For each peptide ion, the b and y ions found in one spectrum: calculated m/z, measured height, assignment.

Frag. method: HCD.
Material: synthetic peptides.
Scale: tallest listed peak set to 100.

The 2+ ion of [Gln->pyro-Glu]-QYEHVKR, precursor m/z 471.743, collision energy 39
picco 668.384 int. 18 (y5)
picco 640.273 int. 4 (b5)
picco 541.204 int. 40 (b4)
picco 539.341 int. 48 (y4)
picco 402.282 int. 99 (y3)
picco 334.696 int. 5 (y5^2+)
picco 303.214 int. 69 (y2)
picco 275.103 int. 6 (b2)
picco 270.174 int. 75 (y4^2+)
picco 175.119 int. 100 (y1)

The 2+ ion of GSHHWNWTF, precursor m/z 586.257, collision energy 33
picco 1006.428 int. 11 (b8)
picco 905.380 int. 41 (b7)
picco 719.301 int. 100 (b6)
picco 605.258 int. 50 (b5)
picco 503.718 int. 20 (b8^2+)
picco 453.194 int. 46 (b7^2+)
picco 419.179 int. 55 (b4)
picco 360.154 int. 25 (b6^2+)
picco 282.120 int. 25 (b3)
picco 267.134 int. 78 (y2)
picco 166.086 int. 91 (y1)

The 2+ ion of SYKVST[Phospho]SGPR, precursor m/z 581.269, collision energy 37
picco 911.435 int. 24 (y8)
picco 783.340 int. 74 (y7)
picco 684.271 int. 27 (y6)
picco 565.298 int. 7 (b5)
picco 478.266 int. 83 (b4)
picco 456.221 int. 31 (y8^2+)
picco 416.225 int. 100 (y4)
picco 379.198 int. 27 (b3)
picco 329.193 int. 24 (y3)
picco 272.172 int. 20 (y2)
picco 251.103 int. 27 (b2)
picco 175.119 int. 14 (y1)

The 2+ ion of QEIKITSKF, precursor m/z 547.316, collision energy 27
picco 965.567 int. 15 (y8)
picco 836.524 int. 88 (y7)
picco 800.451 int. 18 (b7)
picco 723.440 int. 59 (y6)
picco 713.419 int. 12 (b6)
picco 612.372 int. 15 (b5)
picco 595.345 int. 100 (y5)
picco 483.287 int. 12 (y8^2+)
picco 482.261 int. 76 (y4)
picco 464.777 int. 74 (b8^2+)
picco 418.766 int. 21 (y7^2+)
picco 381.213 int. 29 (y3)
picco 371.193 int. 24 (b3)
picco 362.224 int. 12 (y6^2+)
picco 294.181 int. 41 (y2)
picco 258.108 int. 68 (b2)
picco 166.086 int. 62 (y1)

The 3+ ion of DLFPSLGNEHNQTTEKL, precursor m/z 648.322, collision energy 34
picco 1270.602 int. 2 (y11)
picco 1099.538 int. 5 (y9)
picco 970.495 int. 9 (y8)
picco 857.923 int. 9 (y15^2+)
picco 833.436 int. 14 (y7)
picco 784.389 int. 64 (y14^2+)
picco 735.863 int. 27 (y13^2+)
picco 692.347 int. 18 (y12^2+)
picco 635.805 int. 18 (y11^2+)
picco 607.294 int. 5 (y10^2+)
picco 591.335 int. 14 (y5)
picco 490.287 int. 11 (y4)
picco 485.751 int. 2 (y8^2+)
picco 389.239 int. 9 (y3)
picco 376.187 int. 9 (b3)
picco 260.197 int. 48 (y2)
picco 229.118 int. 100 (b2)
picco 132.102 int. 20 (y1)

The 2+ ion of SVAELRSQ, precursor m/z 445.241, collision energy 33
picco 703.373 int. 100 (y6)
picco 632.336 int. 21 (y5)
picco 503.294 int. 35 (y4)
picco 390.210 int. 5 (y3)
picco 258.145 int. 4 (b3)
picco 234.108 int. 3 (y2)
picco 187.108 int. 22 (b2)
picco 147.076 int. 1 (y1)

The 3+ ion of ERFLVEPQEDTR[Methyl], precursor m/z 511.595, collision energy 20
picco 888.406 int. 2 (y7)
picco 774.414 int. 60 (b6)
picco 759.363 int. 30 (y6)
picco 662.310 int. 6 (y5)
picco 645.372 int. 20 (b5)
picco 564.788 int. 2 (b9^2+)
picco 546.303 int. 12 (b4)
picco 534.252 int. 18 (y4)
picco 500.267 int. 3 (b8^2+)
picco 444.707 int. 3 (y7^2+)
picco 436.237 int. 2 (b7^2+)
picco 405.209 int. 7 (y3)
picco 387.711 int. 10 (b6^2+)
picco 380.185 int. 100 (y6^2+)
picco 331.659 int. 2 (y5^2+)
picco 323.190 int. 3 (b5^2+)
picco 290.182 int. 7 (y2)
picco 273.655 int. 1 (b4^2+)

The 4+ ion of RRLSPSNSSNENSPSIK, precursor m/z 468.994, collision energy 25
picco 888.442 int. 15 (y8)
picco 807.385 int. 2 (b15^2+)
picco 774.399 int. 17 (y7)
picco 715.343 int. 4 (b13^2+)
picco 671.827 int. 17 (b12^2+)
picco 645.357 int. 52 (y6)
picco 614.805 int. 51 (b11^2+)
picco 550.284 int. 100 (b10^2+)
picco 531.314 int. 38 (y5)
picco 493.262 int. 66 (b9^2+)
picco 477.231 int. 13 (b13^3+)
picco 449.746 int. 69 (b8^2+)
picco 444.725 int. 6 (y8^2+)
picco 444.282 int. 53 (y4)
picco 410.206 int. 10 (b11^3+)
picco 406.230 int. 51 (b7^2+)
picco 387.703 int. 1 (y7^2+)
picco 367.192 int. 2 (b10^3+)
picco 349.209 int. 7 (b6^2+)
picco 347.229 int. 9 (y3)
picco 300.167 int. 3 (b8^3+)
picco 266.160 int. 5 (y5^2+)
picco 260.197 int. 4 (y2)
picco 222.644 int. 9 (y4^2+)
picco 147.113 int. 12 (y1)

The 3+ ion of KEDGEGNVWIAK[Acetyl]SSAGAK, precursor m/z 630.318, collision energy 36
picco 1128.532 int. 3 (b10)
picco 1060.579 int. 12 (y10)
picco 1015.448 int. 20 (b9)
picco 874.499 int. 49 (y9)
picco 829.369 int. 68 (b8)
picco 761.415 int. 100 (y8)
picco 730.300 int. 34 (b7)
picco 690.378 int. 38 (y7)
picco 616.257 int. 3 (b6)
picco 559.236 int. 9 (b5)
picco 520.273 int. 52 (y6)
picco 508.228 int. 3 (b9^2+)
picco 433.241 int. 18 (y5)
picco 381.211 int. 2 (y8^2+)
picco 373.172 int. 3 (b3)
picco 365.654 int. 2 (b7^2+)
picco 346.208 int. 15 (y4)
picco 345.693 int. 3 (y7^2+)
picco 275.171 int. 15 (y3)
picco 258.145 int. 8 (b2)
picco 218.150 int. 2 (y2)
picco 187.090 int. 13 (b3^2+)
picco 147.113 int. 14 (y1)

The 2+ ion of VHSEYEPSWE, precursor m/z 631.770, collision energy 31
picco 929.400 int. 38 (b8)
picco 842.368 int. 5 (b7)
picco 745.315 int. 100 (b6)
picco 647.267 int. 3 (y5)
picco 616.273 int. 25 (b5)
picco 582.236 int. 2 (y9^2+)
picco 518.225 int. 45 (y4)
picco 465.204 int. 3 (b8^2+)
picco 453.209 int. 15 (b4)
picco 421.688 int. 3 (b7^2+)
picco 421.172 int. 6 (y3)
picco 373.161 int. 3 (b6^2+)
picco 334.140 int. 60 (y2)
picco 324.167 int. 11 (b3)
picco 237.135 int. 35 (b2)
picco 148.060 int. 54 (y1)

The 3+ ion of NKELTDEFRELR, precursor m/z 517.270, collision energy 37
picco 1133.559 int. 2 (b9)
picco 718.381 int. 19 (y11^2+)
picco 654.333 int. 79 (y10^2+)
picco 589.812 int. 100 (y9^2+)
picco 533.270 int. 24 (y8^2+)
picco 485.272 int. 2 (b4)
picco 482.746 int. 6 (y7^2+)
picco 425.233 int. 29 (y6^2+)
picco 417.246 int. 6 (y3)
picco 372.188 int. 2 (b3)
picco 360.711 int. 32 (y5^2+)
picco 288.203 int. 33 (y2)
picco 243.140 int. 2 (b4^2+)
picco 175.119 int. 18 (y1)

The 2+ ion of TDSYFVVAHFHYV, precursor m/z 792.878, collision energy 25
picco 1304.606 int. 25 (b11)
picco 1118.578 int. 76 (y9)
picco 971.510 int. 75 (y8)
picco 872.441 int. 100 (y7)
picco 773.373 int. 62 (y6)
picco 734.338 int. 70 (b12^2+)
picco 713.314 int. 25 (b6)
picco 702.336 int. 40 (y5)
picco 684.840 int. 48 (y11^2+)
picco 652.807 int. 68 (b11^2+)
picco 641.324 int. 20 (y10^2+)
picco 614.246 int. 17 (b5)
picco 565.277 int. 22 (y4)
picco 467.177 int. 15 (b4)
picco 418.208 int. 26 (y3)
picco 304.114 int. 42 (b3)
picco 281.150 int. 41 (y2)
picco 217.082 int. 24 (b2)

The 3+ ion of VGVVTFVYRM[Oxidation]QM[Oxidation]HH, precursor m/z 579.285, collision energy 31
picco 871.366 int. 6 (y6)
picco 818.890 int. 77 (y13^2+)
picco 790.889 int. 24 (b13^2+)
picco 790.379 int. 20 (y12^2+)
picco 740.845 int. 87 (y11^2+)
picco 691.311 int. 100 (y10^2+)
picco 640.787 int. 30 (y9^2+)
picco 567.253 int. 12 (y8^2+)
picco 517.718 int. 5 (y7^2+)
picco 436.187 int. 2 (y6^2+)
picco 355.234 int. 4 (b4)
picco 293.136 int. 9 (y2)
picco 256.166 int. 50 (b3)
picco 157.097 int. 30 (b2)
picco 156.077 int. 79 (y1)

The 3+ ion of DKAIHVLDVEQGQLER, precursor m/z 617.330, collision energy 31
picco 1285.675 int. 3 (y11)
picco 1186.606 int. 13 (y10)
picco 1120.600 int. 18 (b10)
picco 1073.522 int. 23 (y9)
picco 991.557 int. 19 (b9)
picco 958.495 int. 14 (y8)
picco 892.489 int. 29 (b8)
picco 859.427 int. 43 (y7)
picco 803.931 int. 13 (y14^2+)
picco 777.462 int. 10 (b7)
picco 768.412 int. 2 (y13^2+)
picco 730.384 int. 73 (y6)
picco 717.373 int. 2 (b13^2+)
picco 711.870 int. 10 (y12^2+)
picco 664.378 int. 22 (b6)
picco 653.344 int. 3 (b12^2+)
picco 624.833 int. 5 (b11^2+)
picco 602.326 int. 100 (y5)
picco 565.309 int. 35 (b5)
picco 560.803 int. 15 (b10^2+)
picco 545.304 int. 13 (y4)
picco 496.282 int. 15 (b9^2+)
picco 446.748 int. 56 (b8^2+)
picco 428.250 int. 8 (b4)
picco 417.246 int. 21 (y3)
picco 389.235 int. 10 (b7^2+)
picco 365.696 int. 5 (y6^2+)
picco 332.692 int. 13 (b6^2+)
picco 315.166 int. 6 (b3)
picco 304.162 int. 15 (y2)
picco 283.158 int. 15 (b5^2+)
picco 244.129 int. 7 (b2)
picco 175.119 int. 18 (y1)